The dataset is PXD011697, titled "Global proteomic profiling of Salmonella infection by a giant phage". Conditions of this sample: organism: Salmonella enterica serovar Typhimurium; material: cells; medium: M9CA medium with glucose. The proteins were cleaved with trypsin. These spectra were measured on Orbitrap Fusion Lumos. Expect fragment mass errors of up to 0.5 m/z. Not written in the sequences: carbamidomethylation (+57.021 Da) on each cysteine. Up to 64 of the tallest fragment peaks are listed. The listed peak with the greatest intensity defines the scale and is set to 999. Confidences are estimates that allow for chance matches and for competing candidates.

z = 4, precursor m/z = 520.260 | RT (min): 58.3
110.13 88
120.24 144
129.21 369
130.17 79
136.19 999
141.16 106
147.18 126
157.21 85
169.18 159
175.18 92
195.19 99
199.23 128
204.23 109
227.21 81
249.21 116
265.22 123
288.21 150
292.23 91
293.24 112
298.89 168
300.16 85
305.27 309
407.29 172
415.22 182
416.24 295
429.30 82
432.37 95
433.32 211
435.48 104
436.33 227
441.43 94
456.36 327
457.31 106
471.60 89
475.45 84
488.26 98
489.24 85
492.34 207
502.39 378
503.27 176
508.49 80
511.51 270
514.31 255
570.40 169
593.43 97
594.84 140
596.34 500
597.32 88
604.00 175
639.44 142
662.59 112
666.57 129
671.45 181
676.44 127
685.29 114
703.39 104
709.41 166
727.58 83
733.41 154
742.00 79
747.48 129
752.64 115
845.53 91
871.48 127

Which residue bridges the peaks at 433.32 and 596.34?
The spacing of 163.02 matches tyrosine (Y), whose residue mass is 163.06.

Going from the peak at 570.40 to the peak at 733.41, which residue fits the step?
The gap comes to 163.01. The residue that fits is tyrosine (Y), residue mass 163.06.

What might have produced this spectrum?
GVYHLYKDETYLYQTGK
Reliability: high
Could also be: -

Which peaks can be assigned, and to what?
136.19 -> imm. Y, 596.34 -> y5, 129.21 -> a2 or y1-H2O, 305.27 -> y3, 416.24 -> y4-NH3, 433.32 -> y4, 604.00 -> b10++, 570.40 -> b5, 298.89 -> y5++, 709.41 -> y6, 733.41 -> b6, 288.21 -> y3-NH3, 147.18 -> y1, 685.29 -> b11++, 204.23 -> y2, 292.23 -> a3, 597.32 -> y5 M+1, 110.13 -> imm. H, 157.21 -> b2, 429.30 -> a4, 742.00 -> b12++

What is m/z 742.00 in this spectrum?
The signal at m/z 742.00 is annotated b12++: the first 12 residues (GVYHLYKDETYL), charge 2+.

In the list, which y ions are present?
y1, y2, y3, y4, y5 and y6.